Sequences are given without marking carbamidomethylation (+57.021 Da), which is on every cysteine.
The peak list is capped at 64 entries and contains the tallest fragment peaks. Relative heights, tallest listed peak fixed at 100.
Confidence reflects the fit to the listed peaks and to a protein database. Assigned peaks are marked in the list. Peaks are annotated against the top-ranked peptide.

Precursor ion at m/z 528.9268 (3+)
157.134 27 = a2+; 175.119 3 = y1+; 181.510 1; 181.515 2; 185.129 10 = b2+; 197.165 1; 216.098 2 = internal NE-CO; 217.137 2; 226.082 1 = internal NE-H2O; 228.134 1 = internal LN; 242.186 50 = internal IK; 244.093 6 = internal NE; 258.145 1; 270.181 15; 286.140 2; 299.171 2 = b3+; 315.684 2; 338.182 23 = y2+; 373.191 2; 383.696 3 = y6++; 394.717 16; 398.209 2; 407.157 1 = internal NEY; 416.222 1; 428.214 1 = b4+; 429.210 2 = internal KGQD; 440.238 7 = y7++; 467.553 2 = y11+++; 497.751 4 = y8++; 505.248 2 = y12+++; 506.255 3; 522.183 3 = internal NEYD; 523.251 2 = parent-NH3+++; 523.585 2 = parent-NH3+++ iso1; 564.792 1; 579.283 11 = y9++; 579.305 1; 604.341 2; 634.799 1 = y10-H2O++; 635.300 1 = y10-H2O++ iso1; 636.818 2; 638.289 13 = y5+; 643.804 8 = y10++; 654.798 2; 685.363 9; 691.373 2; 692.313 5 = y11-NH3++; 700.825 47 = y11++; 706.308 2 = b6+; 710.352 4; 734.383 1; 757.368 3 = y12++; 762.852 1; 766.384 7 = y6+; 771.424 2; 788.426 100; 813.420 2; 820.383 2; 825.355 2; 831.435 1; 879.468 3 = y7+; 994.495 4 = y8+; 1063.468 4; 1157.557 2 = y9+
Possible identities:
#1 ALNEYDIKGQDYR - 0.99
Modifications: none
Molecular formula: C69H105N19O24
Calculated mass: 1583.7580 Da
Precursor mass error: +0.4 ppm
Backbone bonds with an ion: 10 of 12
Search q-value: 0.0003
Source protein: Eukaryotic translation initiation factor 3 subunit 7 (CHLRE_05g242300v5, A0A2K3DSI2)
Location: 388-400
Order not fixed by the main ion series: G9-D11

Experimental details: The sample analysed here came from Chlamydomonas reinhardtii. Recorded for this sample: strain: CC-4422 (dhc1b-3, mt+); genotype: dhc1b-3 temperature-sensitive dynein-2 heavy chain mutant; material: cilia; treatment: 34 °C for 10 hours, in situ DSSO cross-linking; medium: Tris-acetate-phosphate (TAP); extract: DSSO cross-linked peptides, size exclusion chromatography fraction; fraction: SEC B12. Digestion was done with trypsin. Tandem mass spectra were obtained on Orbitrap Eclipse.